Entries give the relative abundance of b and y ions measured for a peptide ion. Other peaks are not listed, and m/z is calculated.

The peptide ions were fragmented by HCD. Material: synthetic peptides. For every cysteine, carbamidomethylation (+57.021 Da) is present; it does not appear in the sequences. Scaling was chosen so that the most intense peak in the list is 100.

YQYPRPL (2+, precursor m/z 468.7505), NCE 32
645.372; I=100 y5
482.309; I=65 y4
292.129; I=35 b2
773.430; I=17 y6
229.155; I=7 y2
385.256; I=5 y3
241.658; I=4 y4^2+
455.193; I=2 b3

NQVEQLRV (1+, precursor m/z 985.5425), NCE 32
243.109; I=100 b2
515.330; I=74 y4
342.177; I=53 b3
471.220; I=52 b4
868.464; I=49 b7
599.278; I=32 b5
712.362; I=19 b6
387.271; I=15 y3
274.187; I=13 y2
644.373; I=9 y5

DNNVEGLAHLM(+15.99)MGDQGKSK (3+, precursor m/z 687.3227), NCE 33
230.077; I=100 b2
809.390; I=97 y15^2+
744.869; I=71 y14^2+
344.120; I=61 b3
858.924; I=36 y16^2+
624.297; I=32 y11^2+
547.320; I=29 y5
234.145; I=23 y2
850.409; I=23 y8
659.816; I=22 y12^2+
1110.528; I=21 y10
997.444; I=20 y9
915.945; I=17 y17^2+
147.113; I=15 y1
443.188; I=15 b4
719.368; I=12 y7
716.358; I=9 y13^2+
419.261; I=5 y4
1247.587; I=5 y11

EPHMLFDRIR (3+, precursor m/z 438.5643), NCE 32
475.766; I=100 y7^2+
544.295; I=59 y8^2+
410.245; I=44 y6^2+
222.656; I=25 y3^2+
175.119; I=16 y1
353.703; I=12 y5^2+
288.203; I=6 y2
444.304; I=6 y3
280.169; I=3 y4^2+
592.821; I=3 y9^2+
706.399; I=2 y5
819.484; I=2 y6
950.524; I=1 y7

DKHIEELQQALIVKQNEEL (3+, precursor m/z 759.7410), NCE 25
760.384; I=100 y6
759.420; I=95 b13^2+
596.801; I=77 b10^2+
653.344; I=67 b11^2+
859.452; I=35 y7
1009.039; I=31 b17^2+
972.536; I=30 y8
709.886; I=29 b12^2+
561.283; I=27 b9^2+
1073.561; I=22 b18^2+
1085.620; I=16 y9
132.102; I=15 y1
497.254; I=13 b8^2+
944.518; I=10 b16^2+
993.500; I=9 b8
865.441; I=8 b7
1156.657; I=8 y10
261.145; I=6 y2
494.272; I=6 b4
623.315; I=5 b5
887.497; I=5 b15^2+
1192.596; I=5 b10
1305.680; I=5 b11
244.129; I=4 b2
752.357; I=4 b6
632.289; I=3 y5
1121.559; I=3 b9
433.224; I=2 b7^2+
486.772; I=2 y8^2+
1017.547; I=2 y17^2+
1284.716; I=2 y11
1418.764; I=2 b12
381.188; I=1 b3
390.187; I=1 y3
543.314; I=1 y9^2+
642.862; I=1 y11^2+
706.891; I=1 y12^2+

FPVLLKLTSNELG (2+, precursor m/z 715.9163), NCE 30
245.128; I=100 b2
621.858; I=84 b11^2+
344.197; I=73 b3
189.123; I=63 y2
1242.709; I=57 b11
457.281; I=53 b4
570.365; I=44 b5
1087.636; I=39 y10
974.552; I=35 y9
861.468; I=32 y8
1186.704; I=29 y11
811.544; I=22 b7
678.400; I=21 b12^2+
912.592; I=19 b8
698.460; I=17 b6
642.382; I=14 y12^2+
1113.667; I=13 b10
557.337; I=12 b10^2+
1283.757; I=10 y12
318.166; I=6 y3
733.373; I=6 y7
620.289; I=5 y6

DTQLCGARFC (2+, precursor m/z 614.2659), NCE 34
770.307; I=100 y6
179.048; I=71 y1
610.277; I=68 y5
217.082; I=59 b2
883.391; I=51 y7
345.140; I=33 b3
482.218; I=17 y3
326.117; I=14 y2
458.225; I=10 b4
385.657; I=9 y6^2+
553.255; I=9 y4
1011.450; I=9 y8
902.415; I=5 b8

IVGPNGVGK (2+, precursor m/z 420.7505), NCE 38
204.134; I=100 y2
360.224; I=100 y4
628.341; I=56 y7
303.203; I=43 y3
147.113; I=41 y1
213.160; I=37 b2
571.320; I=15 y6
474.267; I=14 y5
727.410; I=12 y8
270.181; I=8 b3
286.164; I=7 y6^2+

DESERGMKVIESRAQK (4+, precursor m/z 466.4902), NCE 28
540.295; I=100 y14^3+
295.174; I=37 y5^2+
465.772; I=22 y8^2+
245.077; I=16 b2
572.949; I=13 b15^3+
573.285; I=12 b10^2+
468.270; I=11 y12^3+
147.113; I=10 y1
416.238; I=10 y7^2+
511.284; I=9 y13^3+
637.806; I=9 b11^2+
583.309; I=8 y15^3+
718.384; I=8 y6
516.743; I=4 b9^2+
529.819; I=4 y9^2+
805.315; I=4 b7
353.549; I=3 y9^3+
589.342; I=3 y5
359.696; I=2 y6^2+
595.340; I=2 y10^2+
617.253; I=2 b5
831.468; I=2 y7
240.133; I=1 y6^3+
933.409; I=1 b8

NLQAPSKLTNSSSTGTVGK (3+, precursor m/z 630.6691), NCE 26
767.907; I=100 y16^2+
732.389; I=97 y15^2+
831.936; I=84 y17^2+
823.416; I=72 y9
228.134; I=28 b2
356.193; I=26 b3
427.230; I=15 b4
649.352; I=10 y7
736.384; I=9 y8
937.458; I=9 y10
1038.506; I=7 y11
562.320; I=5 y6
204.134; I=4 y2
683.862; I=4 y14^2+
461.272; I=3 y5
640.346; I=3 y13^2+
1151.590; I=3 y12
477.274; I=2 b9^2+
577.812; I=2 b11^2+
953.541; I=2 b9
303.203; I=1 y3

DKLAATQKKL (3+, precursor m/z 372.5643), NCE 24
436.782; I=100 y8^2+
380.240; I=33 y7^2+
492.795; I=28 b9^2+
500.829; I=21 y9^2+
244.129; I=18 b2
388.292; I=12 y3
309.203; I=11 y5^2+
428.250; I=11 b4
516.350; I=11 y4
132.102; I=10 y1
344.721; I=10 y6^2+
499.287; I=10 b5
260.197; I=9 y2
617.398; I=9 y5
688.435; I=7 y6
759.472; I=7 y7
258.679; I=2 y4^2+
300.671; I=2 b6^2+
600.335; I=2 b6
856.489; I=1 b8

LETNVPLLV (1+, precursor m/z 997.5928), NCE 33
441.307; I=100 y4
243.134; I=52 b2
557.293; I=52 b5
231.170; I=46 y2
458.225; I=35 b4
344.182; I=17 b3
344.254; I=7 y3
540.376; I=6 y5
654.346; I=6 b6
767.430; I=5 b7
880.514; I=4 b8

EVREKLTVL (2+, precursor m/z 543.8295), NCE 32
755.441; I=100 b6
642.357; I=80 b5
478.282; I=71 b8^2+
428.748; I=70 b7^2+
231.170; I=65 y2
856.489; I=63 b7
479.308; I=33 y8^2+
132.102; I=26 y1
378.224; I=23 b6^2+
385.219; I=16 b3
514.262; I=16 b4
955.557; I=14 b8
229.118; I=6 b2
332.218; I=5 y3
858.541; I=5 y7
321.682; I=2 b5^2+
445.302; I=2 y4
702.440; I=2 y6

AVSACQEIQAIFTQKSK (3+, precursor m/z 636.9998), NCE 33
738.414; I=100 y6
171.113; I=94 b2
922.536; I=78 y8
869.943; I=71 y15^2+
790.909; I=60 y13^2+
1050.594; I=59 y9
591.346; I=56 y5
851.499; I=50 y7
1163.678; I=43 y10
1292.721; I=31 y11
362.240; I=26 y3
234.145; I=25 y2
147.113; I=24 y1
258.145; I=22 b3
490.298; I=20 y4
826.427; I=18 y14^2+
710.893; I=14 y12^2+
646.864; I=12 y11^2+
582.343; I=10 y10^2+
746.314; I=9 b7
1420.779; I=9 y12
369.711; I=8 y6^2+
426.253; I=6 y7^2+
329.182; I=4 b4
987.456; I=4 b9
525.801; I=3 y9^2+
859.398; I=3 b8